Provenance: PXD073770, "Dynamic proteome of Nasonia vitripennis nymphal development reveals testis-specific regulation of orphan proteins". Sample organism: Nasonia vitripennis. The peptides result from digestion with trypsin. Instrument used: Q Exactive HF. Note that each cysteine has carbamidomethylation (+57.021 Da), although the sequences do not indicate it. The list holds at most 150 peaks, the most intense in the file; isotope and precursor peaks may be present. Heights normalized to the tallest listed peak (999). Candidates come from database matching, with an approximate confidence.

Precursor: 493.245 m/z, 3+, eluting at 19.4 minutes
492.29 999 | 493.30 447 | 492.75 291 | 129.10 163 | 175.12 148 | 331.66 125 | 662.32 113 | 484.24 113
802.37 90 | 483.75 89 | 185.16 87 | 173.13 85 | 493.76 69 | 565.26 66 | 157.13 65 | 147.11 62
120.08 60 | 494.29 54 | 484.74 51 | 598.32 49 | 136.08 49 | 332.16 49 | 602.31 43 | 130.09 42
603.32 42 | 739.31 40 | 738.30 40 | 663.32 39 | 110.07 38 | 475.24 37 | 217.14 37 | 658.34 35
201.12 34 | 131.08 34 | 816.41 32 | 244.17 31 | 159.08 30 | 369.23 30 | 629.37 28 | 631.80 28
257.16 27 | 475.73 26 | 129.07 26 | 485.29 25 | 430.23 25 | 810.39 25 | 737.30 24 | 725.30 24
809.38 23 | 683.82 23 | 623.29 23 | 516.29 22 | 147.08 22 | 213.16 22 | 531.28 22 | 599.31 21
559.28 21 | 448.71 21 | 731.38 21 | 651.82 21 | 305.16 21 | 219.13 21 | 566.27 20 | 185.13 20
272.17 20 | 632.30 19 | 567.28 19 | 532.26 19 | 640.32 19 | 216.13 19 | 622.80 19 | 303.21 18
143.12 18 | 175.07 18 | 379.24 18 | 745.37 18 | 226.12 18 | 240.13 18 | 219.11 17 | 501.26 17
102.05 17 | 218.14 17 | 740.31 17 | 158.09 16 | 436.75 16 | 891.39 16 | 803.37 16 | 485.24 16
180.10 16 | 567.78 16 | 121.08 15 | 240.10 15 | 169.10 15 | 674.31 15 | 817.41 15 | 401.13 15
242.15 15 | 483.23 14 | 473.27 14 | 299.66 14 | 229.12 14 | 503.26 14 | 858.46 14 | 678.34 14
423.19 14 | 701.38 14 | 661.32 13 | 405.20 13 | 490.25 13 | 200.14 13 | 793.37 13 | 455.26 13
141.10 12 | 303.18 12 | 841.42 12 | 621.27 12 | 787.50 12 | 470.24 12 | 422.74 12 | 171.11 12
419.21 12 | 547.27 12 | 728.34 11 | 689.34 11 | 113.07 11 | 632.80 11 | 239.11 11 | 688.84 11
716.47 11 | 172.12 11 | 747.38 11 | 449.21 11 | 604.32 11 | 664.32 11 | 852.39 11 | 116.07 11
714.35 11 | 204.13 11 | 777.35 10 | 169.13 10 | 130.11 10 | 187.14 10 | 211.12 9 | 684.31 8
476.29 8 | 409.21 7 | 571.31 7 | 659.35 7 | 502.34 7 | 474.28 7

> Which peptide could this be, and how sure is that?
ASSKVEVDPAAM(+15.99)EK, 99%

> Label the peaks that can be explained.
102.05 is imm(E) | 129.10 is y1-H2O | 130.09 is y1-NH3 | 130.11 is y1-H2O 13C | 131.08 is a2 | 147.11 is y1 | 159.08 is b2 | 240.13 is internal PAA | 299.66 is y6-CH4SO^2 | 331.66 is y6^2 | 332.16 is y6^2 13C | 423.19 is y3 | 430.23 is y4-CH4SO | 455.26 is b5-H2O | 473.27 is b5 | 474.28 is b5 13C | 483.75 is b10-H2O^2 | 484.24 is b10-NH3^2 | 484.74 is b10-NH3^2 13C | 485.24 is b10-NH3^2 13C2 | 501.26 is y5-CH4SO | 565.26 is y5 | 566.27 is y5 13C | 598.32 is y6-CH4SO | 602.31 is b6 | 651.82 is y12-NH3^2 | 662.32 is y6 | 663.32 is y6 13C | 664.32 is y6 13C2 | 701.38 is b7 | 777.35 is y7 | 816.41 is b8 | 817.41 is b8 13C

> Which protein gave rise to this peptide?
Vesicle-fusing ATPase (A0A7M7QVM7), residues 463 to 476 (other genes whose proteins hold it: 1).